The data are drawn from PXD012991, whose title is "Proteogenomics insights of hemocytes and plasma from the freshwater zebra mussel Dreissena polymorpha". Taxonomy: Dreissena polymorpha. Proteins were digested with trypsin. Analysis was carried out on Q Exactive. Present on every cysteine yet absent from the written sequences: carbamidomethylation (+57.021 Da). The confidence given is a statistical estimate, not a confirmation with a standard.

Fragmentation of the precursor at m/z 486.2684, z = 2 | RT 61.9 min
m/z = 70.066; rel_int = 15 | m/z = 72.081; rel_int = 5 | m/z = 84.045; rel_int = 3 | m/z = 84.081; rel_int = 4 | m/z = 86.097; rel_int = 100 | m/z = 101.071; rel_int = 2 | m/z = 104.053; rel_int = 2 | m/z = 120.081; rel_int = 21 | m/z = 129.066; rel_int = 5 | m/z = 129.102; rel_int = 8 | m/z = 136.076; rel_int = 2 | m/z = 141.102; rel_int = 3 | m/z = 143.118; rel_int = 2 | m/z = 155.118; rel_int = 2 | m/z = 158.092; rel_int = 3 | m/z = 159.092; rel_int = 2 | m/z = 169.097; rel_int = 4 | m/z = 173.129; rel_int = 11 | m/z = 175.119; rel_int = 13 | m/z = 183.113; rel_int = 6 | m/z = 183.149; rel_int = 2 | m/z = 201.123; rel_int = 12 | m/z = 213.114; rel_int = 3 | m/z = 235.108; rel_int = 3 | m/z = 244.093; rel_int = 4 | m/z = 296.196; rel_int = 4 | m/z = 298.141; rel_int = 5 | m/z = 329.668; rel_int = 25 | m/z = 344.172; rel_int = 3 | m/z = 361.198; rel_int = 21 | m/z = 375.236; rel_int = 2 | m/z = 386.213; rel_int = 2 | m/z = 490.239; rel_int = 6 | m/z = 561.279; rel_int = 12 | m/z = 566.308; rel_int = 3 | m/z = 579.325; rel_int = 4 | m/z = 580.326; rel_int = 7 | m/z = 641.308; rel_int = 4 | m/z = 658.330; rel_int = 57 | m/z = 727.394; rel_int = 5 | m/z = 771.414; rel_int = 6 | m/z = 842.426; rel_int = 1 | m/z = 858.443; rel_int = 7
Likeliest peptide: LSLPAEWR
ID confidence: very strong
Mods: none
Share of listed intensity explained: 79%
Bonds covered: 7 of 7
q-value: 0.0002
Organism: Dreissena polymorpha
Stretches of unproven order: none
Labelled peaks: 175.119 y1 | 361.198 y2 | 490.239 y3 | 561.279 y4 | 658.330 y5 | 329.668 y5(2+) | 771.414 y6 | 386.213 y6(2+) | 858.443 y7 | 201.123 b2 | 158.092 y1-NH3 | 344.172 y2-NH3 | 641.308 y5-NH3 | 183.113 b2-H2O | 296.196 b3-H2O | 173.129 a2 | 141.102 int. PA-CO | 169.097 int. PA | 298.141 int. PAE | 70.066 immonium P | 84.045 immonium E-H2O | 86.097 immonium L/I | 159.092 immonium W